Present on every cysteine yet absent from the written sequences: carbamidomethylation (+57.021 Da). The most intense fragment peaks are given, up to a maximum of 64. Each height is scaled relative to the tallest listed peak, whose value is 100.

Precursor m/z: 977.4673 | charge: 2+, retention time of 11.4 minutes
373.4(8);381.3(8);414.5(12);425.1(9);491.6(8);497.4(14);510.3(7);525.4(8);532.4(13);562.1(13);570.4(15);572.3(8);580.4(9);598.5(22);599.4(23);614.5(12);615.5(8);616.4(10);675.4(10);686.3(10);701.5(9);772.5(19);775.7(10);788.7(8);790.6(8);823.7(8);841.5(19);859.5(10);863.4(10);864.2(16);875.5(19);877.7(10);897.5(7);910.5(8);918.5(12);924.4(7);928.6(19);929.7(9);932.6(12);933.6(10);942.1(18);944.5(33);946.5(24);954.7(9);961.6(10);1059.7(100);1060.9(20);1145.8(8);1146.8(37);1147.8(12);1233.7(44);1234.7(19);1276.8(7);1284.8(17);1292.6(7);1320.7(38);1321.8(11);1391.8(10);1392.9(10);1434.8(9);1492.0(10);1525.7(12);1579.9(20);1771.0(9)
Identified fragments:
- y5, 614.5
- y6, 701.5
- y7, 788.7
- y8, 875.5
- y10, 1059.7
- y11, 1146.8
- y12, 1233.7
- y13, 1320.7
- y14, 1391.8
- y16, 1579.9
- y3-H2O, 381.3
- y4-NH3, 510.3
- b7-H2O, 616.4
- y9-H2O or a11, 954.7
- y10 13C, 1060.9
- y11 13C, 1147.8
- y12 13C, 1234.7
- y13 13C, 1321.8
- y14 13C, 1392.9
Proposed sequence: TTTASTASSSSPSSSSQTIR(+10.01)
Confidence: high, 99%
Other candidates: none
Modified residues: a heavy SILAC label on R20
Elemental formula: C69[13C]6H130N20[15N]4O36
Calculated monoisotopic mass: 1952.9162 Da
Precursor error: +2.0 ppm
Explained intensity: 42%
Order not fixed by the main ion series: T1-A4, S5-T6, S11-P12, S16-R20

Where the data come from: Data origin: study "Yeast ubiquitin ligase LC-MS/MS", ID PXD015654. Organism of origin: Saccharomyces cerevisiae. The study screens for substrates of the yeast ubiquitin ligase Hrt3 (F-box subunit of the SCF complex) by combining SILAC quantitative proteomics with Hrt3 overexpression and knockout. Light- and heavy-labelled cultures are mixed, and ubiquitin conjugates or total lysates are separated by SDS-PAGE into gel slices for LC-MS/MS. Sample details: material: cells; medium: synthetic complete medium (SILAC light/heavy); time: early logarithmic phase. The peptides result from digestion with trypsin. Which instrument and fragmentation? LTQ Orbitrap Velos and CID. Fragment masses are of low resolution, good to about 0.5 m/z.